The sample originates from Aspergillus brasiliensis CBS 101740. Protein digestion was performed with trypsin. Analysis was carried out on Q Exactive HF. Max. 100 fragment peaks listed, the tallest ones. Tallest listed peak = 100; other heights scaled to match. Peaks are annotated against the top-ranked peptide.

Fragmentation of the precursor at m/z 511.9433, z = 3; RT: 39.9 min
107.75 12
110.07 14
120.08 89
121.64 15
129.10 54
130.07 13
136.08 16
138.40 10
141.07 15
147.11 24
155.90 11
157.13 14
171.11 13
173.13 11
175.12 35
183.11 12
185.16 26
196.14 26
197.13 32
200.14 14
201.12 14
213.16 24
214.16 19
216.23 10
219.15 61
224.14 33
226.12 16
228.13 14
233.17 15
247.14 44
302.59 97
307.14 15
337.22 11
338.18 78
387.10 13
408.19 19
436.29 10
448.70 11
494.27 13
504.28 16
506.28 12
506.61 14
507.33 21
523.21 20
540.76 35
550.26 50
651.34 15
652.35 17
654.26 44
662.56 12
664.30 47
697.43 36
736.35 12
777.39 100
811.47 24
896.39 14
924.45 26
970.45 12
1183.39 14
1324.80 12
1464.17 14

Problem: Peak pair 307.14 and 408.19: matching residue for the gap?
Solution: They sit 101.05 apart, and that matches threonine (T) (residue mass 101.05).

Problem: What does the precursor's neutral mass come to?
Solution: 1532.808 Da, i.e. (m/z − 1.00728) × 3.

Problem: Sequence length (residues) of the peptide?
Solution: 13 residues in total.

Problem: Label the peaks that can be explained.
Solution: 147.11 -> y1 +K, 307.14 -> y2 +C(cam), 408.19 -> y3 +T, 523.21 -> y4 +D, 654.26 -> y5 +M, 896.39 -> y7 +NK, 448.70 -> y7^2, 540.76 -> y9^2 +AL, 129.10 -> y1-H2O, 224.14 -> b2-H2O, 337.22 -> b3-H2O, 436.29 -> b4-H2O, 507.33 -> b5-H2O, 214.16 -> a2

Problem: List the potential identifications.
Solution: QLIVALNKMDTC(cam)K
Estimated probability: 0.99
Probable co-eluting peptide: VFLNPDYR [z=2] - 175.12 -> y1, 247.14 -> b2, 338.18 -> y2, 550.26 -> y4, 664.30 -> y5, 777.39 -> y6, 924.45 -> y7